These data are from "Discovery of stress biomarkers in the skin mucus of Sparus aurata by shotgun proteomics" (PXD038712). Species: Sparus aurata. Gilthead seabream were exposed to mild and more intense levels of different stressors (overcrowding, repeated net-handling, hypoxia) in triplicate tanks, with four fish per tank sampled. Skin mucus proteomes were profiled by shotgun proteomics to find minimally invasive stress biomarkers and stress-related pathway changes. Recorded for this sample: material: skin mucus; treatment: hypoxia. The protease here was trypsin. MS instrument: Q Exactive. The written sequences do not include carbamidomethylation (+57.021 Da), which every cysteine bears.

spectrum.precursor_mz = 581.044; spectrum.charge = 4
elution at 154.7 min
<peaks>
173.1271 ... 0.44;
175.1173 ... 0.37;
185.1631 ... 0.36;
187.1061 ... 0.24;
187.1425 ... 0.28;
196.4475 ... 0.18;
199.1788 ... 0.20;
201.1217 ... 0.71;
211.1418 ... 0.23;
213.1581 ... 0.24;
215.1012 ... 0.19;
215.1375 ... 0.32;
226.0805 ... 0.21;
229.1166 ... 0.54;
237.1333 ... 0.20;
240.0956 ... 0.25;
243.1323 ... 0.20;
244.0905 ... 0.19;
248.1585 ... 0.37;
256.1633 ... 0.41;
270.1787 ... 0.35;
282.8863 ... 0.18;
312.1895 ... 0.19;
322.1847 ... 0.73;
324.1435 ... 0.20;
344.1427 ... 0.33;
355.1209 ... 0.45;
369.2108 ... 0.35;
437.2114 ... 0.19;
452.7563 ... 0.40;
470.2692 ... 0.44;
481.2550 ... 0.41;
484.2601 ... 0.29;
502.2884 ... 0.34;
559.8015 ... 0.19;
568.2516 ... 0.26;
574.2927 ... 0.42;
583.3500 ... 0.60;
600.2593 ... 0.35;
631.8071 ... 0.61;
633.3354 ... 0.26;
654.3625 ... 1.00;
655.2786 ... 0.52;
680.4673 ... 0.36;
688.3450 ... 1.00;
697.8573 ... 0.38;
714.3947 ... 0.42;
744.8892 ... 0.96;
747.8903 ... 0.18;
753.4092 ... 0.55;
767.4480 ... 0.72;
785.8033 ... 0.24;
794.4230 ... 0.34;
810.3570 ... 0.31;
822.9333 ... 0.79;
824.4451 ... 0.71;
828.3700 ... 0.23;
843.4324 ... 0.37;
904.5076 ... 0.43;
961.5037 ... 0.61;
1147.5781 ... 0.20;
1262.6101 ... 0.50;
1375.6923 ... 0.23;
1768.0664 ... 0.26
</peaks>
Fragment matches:
y1 +R: 175.1173
y4 +AHT: 484.2601
y6 +GI: 654.3625
y7 +L: 767.4480
y8 +H: 904.5076
y8++: 452.7563
y9++ +V: 502.2884
y10++ +D: 559.8015
y11++ +F: 633.3354
y12++ +E: 697.8573
b5: 600.2593
b7 +LD: 828.3700
b2-NH3: 240.0956
b3-NH3: 355.1209
b7-H2O: 810.3570
internal IAH: 322.1847
internal DLD: 344.1427
Hits: {"QQDLDLDVEFDVHLGIAHTR": "very strong"}
Mods: none; Elemental formula: C101H157N29O34; Theoretical neutral mass: 2320.1448 Da; Intensity explained: 28%; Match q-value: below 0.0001; From protein: glutamine--fructose-6-phosphate transaminase (isomerizing) (GFPT1, A0A671UHW3); Location: 76-95; Taxon: Sparus aurata; Precursor neutral mass: 2320.147 Da